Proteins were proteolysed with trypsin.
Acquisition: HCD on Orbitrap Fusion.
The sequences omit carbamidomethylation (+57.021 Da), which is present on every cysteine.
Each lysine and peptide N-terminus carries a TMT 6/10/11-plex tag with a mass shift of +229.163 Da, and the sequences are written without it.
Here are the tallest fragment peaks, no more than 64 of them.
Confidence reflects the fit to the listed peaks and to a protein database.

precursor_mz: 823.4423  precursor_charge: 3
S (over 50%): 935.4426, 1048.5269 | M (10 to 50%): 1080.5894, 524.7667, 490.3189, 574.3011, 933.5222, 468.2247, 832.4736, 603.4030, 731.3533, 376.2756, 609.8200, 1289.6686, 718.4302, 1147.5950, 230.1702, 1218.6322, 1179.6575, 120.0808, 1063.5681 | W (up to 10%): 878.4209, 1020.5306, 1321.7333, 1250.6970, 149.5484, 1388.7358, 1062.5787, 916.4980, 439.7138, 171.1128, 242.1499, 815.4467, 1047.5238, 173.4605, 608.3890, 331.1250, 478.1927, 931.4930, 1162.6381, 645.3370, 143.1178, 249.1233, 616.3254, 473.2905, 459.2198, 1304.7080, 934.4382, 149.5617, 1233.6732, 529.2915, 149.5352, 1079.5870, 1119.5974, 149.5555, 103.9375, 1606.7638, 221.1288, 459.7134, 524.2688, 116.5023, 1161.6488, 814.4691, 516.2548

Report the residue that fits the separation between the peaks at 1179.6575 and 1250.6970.
A residue mass of 71.0371, that of alanine (A), matches the observed gap of 71.0395.

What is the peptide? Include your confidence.
  ANNSDFGLVAAVFTNDINK (0.99)

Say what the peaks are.
120.0808 F immonium, 143.1178 int. GL-CO, 171.1128 int. GL, 221.1288 int. FT-CO, 230.1702 intact tag, 242.1499 int. VAA, 249.1233 int. FT, 331.1250 int. TND, 376.2756 y1, 473.2905 y2-NH3, 478.1927 int. FTND, 490.3189 y2, 529.2915 b3, 603.4030 y3, 616.3254 b4, 718.4302 y4, 731.3533 b5, 814.4691 y5-H2O, 815.4467 y5-NH3, 832.4736 y5, 878.4209 b6, 916.4980 y6-NH3, 933.5222 y6, 935.4426 b7, 1020.5306 a8, 1048.5269 b8, 1062.5787 y7-H2O, 1063.5681 y7-NH3, 1080.5894 y7, 1119.5974 a9, 1147.5950 b9, 1161.6488 y8-H2O, 1162.6381 y8-NH3, 1179.6575 y8, 1218.6322 b10, 1233.6732 y9-NH3, 1250.6970 y9, 1289.6686 b11, 1304.7080 y10-NH3, 1321.7333 y10, 1388.7358 b12

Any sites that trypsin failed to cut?
No.

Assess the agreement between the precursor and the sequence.
Using the theoretical m/z of 823.4444, one obtains an error of -2.5 ppm.